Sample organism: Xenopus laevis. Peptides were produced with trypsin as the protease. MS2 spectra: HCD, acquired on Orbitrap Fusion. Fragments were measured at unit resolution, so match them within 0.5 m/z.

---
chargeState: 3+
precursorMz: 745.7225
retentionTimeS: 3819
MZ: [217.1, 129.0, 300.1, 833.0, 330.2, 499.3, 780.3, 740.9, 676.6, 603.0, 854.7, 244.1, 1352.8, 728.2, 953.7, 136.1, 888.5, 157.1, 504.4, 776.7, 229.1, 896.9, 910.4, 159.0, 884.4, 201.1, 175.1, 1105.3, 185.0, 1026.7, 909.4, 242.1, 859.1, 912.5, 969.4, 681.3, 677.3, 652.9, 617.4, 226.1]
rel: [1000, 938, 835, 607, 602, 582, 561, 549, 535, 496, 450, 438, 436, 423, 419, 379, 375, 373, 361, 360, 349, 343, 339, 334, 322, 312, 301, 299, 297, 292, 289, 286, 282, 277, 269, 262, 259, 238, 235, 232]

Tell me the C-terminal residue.
It is arginine (R).

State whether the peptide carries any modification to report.
None.

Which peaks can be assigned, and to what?
- y(1), 175.1
- y(6), 780.3
- y(7), 909.4
- y(14)^2, 833.0
- y(15)^2, 896.9
- y(16)^2, 953.7
- b(2), 217.1
- b(3), 330.2
- b(9), 969.4
- b(13)^2, 728.2
- y(1)-18, 157.1
- y(13)^2 or b(14)^2, 776.7
- imm(Y), 136.1

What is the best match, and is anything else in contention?
* SELLQLVSVTQKEPDETYR - very high, 99%